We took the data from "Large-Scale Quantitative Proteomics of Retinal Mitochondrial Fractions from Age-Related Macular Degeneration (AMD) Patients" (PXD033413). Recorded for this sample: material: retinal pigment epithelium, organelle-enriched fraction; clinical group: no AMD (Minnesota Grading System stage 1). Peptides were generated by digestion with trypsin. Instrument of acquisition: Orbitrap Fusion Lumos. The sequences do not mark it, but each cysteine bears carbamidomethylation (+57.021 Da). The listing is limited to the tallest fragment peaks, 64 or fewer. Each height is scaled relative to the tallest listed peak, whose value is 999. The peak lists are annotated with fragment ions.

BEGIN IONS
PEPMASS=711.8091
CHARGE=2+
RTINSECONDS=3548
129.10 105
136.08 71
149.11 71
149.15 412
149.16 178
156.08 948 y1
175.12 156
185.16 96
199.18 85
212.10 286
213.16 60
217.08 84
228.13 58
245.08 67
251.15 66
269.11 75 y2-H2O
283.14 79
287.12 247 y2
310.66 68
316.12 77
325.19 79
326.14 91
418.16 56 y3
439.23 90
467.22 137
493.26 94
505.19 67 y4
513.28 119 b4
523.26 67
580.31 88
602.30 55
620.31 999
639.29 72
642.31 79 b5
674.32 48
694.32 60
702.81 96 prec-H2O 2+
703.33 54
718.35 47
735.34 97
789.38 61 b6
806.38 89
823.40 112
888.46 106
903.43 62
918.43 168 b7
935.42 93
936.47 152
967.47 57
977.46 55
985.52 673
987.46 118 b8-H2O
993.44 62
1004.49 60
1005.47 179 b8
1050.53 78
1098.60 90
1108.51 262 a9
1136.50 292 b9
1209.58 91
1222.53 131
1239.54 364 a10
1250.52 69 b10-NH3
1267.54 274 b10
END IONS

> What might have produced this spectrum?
{"QRIDEFESMMH": "very high, 99%"}

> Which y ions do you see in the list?
y1, y2, y3 and y4.

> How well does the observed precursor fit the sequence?
Error in ppm: -2.2 (calculated m/z 711.8107).

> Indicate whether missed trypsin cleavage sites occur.
Yes, 1; the enzyme did not cut after R2.

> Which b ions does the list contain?
b4, b5, b6, b7, b8, b9 and b10.